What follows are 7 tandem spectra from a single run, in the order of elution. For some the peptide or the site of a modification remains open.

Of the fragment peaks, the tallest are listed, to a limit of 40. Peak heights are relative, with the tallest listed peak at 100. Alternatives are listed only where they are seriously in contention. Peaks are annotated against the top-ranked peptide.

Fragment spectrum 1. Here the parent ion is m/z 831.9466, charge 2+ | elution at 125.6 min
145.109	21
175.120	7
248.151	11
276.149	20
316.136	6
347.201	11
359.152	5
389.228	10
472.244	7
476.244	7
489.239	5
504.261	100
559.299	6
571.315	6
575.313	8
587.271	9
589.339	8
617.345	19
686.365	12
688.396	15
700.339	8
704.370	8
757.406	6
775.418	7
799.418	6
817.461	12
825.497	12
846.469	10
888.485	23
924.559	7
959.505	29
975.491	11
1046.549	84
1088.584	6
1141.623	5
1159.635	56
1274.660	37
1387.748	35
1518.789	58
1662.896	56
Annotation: b3 = 504.26 | y10 = 1046.55 | y11 = 1159.64 | y12 = 1274.66 | y13 = 1387.75 | y9 = 959.51 | y8 = 888.49 | intact tag = 145.11 | b1 = 276.15 | b4 = 617.35 | y6 = 688.40 | b5-H2O = 686.37 | a1 = 248.15 | b8 = 975.49 | y3 = 347.20 | b2 = 389.23 | b5 = 704.37 | y5 = 575.31 | y1 = 175.12 | y4 = 476.24 | b6 = 775.42 | b6-H2O = 757.41 | y7-H2O = 799.42 | y11-H2O(2+) = 571.32 | b9 = 1088.58 | y11-H2O = 1141.62
Candidates:
* (itraq4)-MLDISAAEIVETAR 99%

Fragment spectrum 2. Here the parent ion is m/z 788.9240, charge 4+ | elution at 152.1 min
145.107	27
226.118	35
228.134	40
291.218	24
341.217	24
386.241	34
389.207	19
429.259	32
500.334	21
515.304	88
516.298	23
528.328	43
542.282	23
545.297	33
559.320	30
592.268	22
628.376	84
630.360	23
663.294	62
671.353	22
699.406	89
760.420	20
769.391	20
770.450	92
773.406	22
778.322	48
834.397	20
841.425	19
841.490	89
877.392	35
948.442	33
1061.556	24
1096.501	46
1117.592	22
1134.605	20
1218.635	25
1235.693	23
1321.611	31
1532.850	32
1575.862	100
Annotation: none
Candidates: no reliable match

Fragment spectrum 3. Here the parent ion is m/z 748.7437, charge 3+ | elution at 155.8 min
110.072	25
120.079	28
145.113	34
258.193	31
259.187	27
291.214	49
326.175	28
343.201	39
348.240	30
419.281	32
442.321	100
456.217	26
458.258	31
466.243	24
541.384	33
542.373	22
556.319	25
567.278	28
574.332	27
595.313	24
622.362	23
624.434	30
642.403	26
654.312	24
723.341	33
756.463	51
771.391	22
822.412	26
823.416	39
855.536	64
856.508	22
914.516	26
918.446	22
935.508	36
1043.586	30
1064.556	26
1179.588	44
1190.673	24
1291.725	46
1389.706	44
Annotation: none
Candidates: unassigned

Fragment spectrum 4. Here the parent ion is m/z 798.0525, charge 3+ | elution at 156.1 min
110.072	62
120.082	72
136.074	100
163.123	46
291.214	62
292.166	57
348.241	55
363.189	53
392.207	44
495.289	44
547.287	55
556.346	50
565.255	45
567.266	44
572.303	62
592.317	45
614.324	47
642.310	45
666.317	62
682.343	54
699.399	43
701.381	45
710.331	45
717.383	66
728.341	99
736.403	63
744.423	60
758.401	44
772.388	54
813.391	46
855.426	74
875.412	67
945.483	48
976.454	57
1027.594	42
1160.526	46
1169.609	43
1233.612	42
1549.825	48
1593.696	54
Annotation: none
Candidates: no reliable match

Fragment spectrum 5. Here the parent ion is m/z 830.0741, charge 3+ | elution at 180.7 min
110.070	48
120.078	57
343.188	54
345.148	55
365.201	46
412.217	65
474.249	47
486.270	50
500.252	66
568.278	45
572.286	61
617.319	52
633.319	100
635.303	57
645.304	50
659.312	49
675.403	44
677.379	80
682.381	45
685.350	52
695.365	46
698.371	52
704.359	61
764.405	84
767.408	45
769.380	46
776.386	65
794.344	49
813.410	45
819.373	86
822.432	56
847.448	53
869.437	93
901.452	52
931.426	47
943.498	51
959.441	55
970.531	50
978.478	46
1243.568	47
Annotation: none
Candidates: no confident match

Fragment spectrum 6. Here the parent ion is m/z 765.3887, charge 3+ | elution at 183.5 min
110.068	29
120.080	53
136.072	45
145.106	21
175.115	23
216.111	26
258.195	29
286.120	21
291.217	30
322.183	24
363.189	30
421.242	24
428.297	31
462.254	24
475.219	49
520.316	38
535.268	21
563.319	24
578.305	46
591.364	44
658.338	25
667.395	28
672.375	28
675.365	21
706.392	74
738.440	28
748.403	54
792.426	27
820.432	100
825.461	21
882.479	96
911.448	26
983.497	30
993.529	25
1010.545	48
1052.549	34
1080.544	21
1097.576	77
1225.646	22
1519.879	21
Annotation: none
Candidates: no reliable match

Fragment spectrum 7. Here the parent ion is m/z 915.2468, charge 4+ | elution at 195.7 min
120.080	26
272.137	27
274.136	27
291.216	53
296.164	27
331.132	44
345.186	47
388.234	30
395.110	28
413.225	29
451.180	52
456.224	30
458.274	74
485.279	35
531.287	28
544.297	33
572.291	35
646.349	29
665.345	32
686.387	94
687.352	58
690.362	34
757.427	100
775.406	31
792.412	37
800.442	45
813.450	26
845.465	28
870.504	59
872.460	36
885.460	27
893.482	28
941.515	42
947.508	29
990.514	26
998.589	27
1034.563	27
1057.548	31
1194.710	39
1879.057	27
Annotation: none
Candidates: no peptide assigned

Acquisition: Material from Acidithiobacillus ferrooxidans ATCC 53993 was analysed. Sample conditions: strain: ATCC 53993; material: cells; itraq mix: control (114), adapted to 100 mM CdSO4 (115), 60 min shock in 75 mM CdSO4 (116). The sample was digested using trypsin. The mass spectrometer was TripleTOF 5600.